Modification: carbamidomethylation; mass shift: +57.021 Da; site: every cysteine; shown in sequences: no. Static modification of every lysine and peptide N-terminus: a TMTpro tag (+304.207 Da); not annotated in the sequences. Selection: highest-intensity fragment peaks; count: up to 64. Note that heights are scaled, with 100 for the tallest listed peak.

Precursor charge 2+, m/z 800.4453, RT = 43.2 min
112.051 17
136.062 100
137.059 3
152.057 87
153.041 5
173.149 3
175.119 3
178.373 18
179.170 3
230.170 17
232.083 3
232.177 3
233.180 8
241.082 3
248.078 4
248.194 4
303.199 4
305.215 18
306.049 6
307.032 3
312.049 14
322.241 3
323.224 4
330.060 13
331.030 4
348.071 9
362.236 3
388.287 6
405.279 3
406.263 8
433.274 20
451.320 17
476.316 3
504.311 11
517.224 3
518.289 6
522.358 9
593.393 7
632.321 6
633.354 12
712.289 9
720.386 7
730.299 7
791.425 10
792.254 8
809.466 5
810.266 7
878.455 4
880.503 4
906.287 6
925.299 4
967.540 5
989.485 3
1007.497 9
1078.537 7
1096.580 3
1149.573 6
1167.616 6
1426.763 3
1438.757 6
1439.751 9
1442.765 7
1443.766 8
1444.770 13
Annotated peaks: 451.320 y1, 522.358 y2, 593.393 y3, 809.466 y5, 880.503 y6, 967.540 y7, 1096.580 y8, 1167.616 y9, 433.274 b1, 504.311 b2, 633.354 b3, 720.386 b4, 791.425 b5, 878.455 b6, 1007.497 b7, 1078.537 b8, 1149.573 b9, 989.485 b7-H2O, 405.279 a1, 476.316 a2, 305.215 cleaved tag
Top hit: QAESASEAAK
Estimated probability: 0.99
Other candidates: none in contention
Modified residues: only the fixed ones
Molecular formula: C55[13C]14H116N14[15N]4O24
Monoisotopic mass: 1598.8761 Da
Precursor neutral mass: 1598.876 Da
Residues the ladder does not order: none

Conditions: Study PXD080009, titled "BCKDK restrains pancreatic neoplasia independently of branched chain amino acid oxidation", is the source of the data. Taxon: Mus musculus. Conditions of this sample: material: pancreas tissue; extract: phosphopeptide enrichment (Fe-NTA). The digestion used trypsin. Precursors were fragmented using HCD; instrument: Orbitrap Fusion Lumos.